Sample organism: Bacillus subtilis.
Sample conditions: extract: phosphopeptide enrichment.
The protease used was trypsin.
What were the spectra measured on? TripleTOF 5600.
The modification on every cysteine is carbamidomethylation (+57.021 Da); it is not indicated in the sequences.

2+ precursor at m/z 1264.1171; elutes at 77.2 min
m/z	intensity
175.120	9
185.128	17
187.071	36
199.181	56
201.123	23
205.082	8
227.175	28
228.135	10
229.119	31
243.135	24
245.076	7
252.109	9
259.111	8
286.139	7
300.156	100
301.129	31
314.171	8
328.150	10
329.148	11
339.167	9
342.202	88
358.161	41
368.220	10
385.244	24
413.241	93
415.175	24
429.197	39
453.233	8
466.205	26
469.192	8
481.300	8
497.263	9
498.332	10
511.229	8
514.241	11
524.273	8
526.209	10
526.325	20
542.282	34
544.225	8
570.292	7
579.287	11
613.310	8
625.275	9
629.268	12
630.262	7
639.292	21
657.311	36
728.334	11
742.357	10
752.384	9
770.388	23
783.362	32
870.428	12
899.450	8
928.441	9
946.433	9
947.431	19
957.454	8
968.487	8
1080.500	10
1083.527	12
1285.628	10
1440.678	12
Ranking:
* LIDALEDLEDVQQVYHNVDLGE [90%]
Elemental formula: C110H171N27O41; Theoretical neutral mass: 2526.2126 Da; Error: +2.8 ppm; Bonds covered: 8 of 21; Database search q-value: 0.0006; Protein: Probable transcriptional regulatory protein YeeI (yeeI, O31509); Residues: 218-239; Observed mass: 2526.220 Da; Order not fixed by the main ion series: E6-D7, L8-V14, H16-L20, G21-E22
Peak identities:
300.156 → y3-H2O
413.241 → b4
342.202 → b3
199.181 → a2
358.161 → int LED
429.197 → int DALE
187.071 → y2-H2O
783.362 → y7
229.119 → int ID
301.129 → int YH
227.175 → b2
466.205 → int HNVD
243.135 → int LE
385.244 → a4
415.175 → int YHN
201.123 → int ID-CO
770.388 → b7
526.325 → b5
185.128 → int AL
329.148 → int NVD
514.241 → int VYHN
498.332 → a5
228.135 → int VQ
752.384 → b7-H2O
946.433 → y8
252.109 → int HN
205.082 → y2
314.171 → int ALE
286.139 → int DLG
245.076 → int ED